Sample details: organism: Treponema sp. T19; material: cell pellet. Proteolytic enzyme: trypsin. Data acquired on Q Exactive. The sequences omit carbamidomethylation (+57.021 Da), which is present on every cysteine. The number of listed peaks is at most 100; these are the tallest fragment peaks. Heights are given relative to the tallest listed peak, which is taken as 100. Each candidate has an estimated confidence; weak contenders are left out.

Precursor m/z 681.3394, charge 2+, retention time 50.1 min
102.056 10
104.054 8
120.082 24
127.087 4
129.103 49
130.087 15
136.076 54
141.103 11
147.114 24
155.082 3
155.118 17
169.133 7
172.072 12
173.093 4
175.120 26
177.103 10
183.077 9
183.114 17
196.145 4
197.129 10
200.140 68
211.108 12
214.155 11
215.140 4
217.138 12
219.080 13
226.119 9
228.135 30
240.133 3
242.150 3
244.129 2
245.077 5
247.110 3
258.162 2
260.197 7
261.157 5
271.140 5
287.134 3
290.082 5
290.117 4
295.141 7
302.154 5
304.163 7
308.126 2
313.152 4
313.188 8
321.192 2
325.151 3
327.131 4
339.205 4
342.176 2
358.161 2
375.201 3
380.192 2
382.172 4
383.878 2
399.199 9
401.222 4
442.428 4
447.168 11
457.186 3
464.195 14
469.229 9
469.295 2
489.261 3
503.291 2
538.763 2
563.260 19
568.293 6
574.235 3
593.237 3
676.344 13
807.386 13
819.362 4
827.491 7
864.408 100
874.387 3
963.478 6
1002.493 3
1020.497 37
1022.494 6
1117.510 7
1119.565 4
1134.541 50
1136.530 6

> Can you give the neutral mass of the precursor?
It is 1360.664 Da, since (m/z − 1.00728) × 2 gives that value.

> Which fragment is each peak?
| m/z | ion |
|---|---|
| 102.056 | immonium E |
| 104.054 | immonium M |
| 172.072 | internal-NG |
| 175.120 | y1+ |
| 200.140 | a2+ |
| 211.108 | b2-NH3+ |
| 228.135 | b2+ |
| 271.140 | internal-NGV |
| 287.134 | y2-NH3+ |
| 290.082 | internal-CE |
| 302.154 | internal-GML |
| 304.163 | y2+ |
| 325.151 | b3-NH3+ |
| 342.176 | b3+ |
| 382.172 | b4-NH3+ |
| 399.199 | b4+ |
| 401.222 | internal-VGML |
| 447.168 | y3-NH3+ |
| 464.195 | y3+ |
| 563.260 | y4+ |
| 676.344 | y5+ |
| 807.386 | y6+ |
| 864.408 | y7+ |
| 963.478 | y8+ |
| 1002.493 | y9-H2O+ |
| 1020.497 | y9+ |
| 1117.510 | y10-NH3+ |
| 1134.541 | y10+ |

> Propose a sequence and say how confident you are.
NLNGVGMLVCER
Conf.: high

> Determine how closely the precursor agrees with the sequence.
The m/z calculates to 681.3368, so the error is +3.7 ppm.

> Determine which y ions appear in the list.
y1, y2, y3, y4, y5, y6, y7, y8, y9 and y10.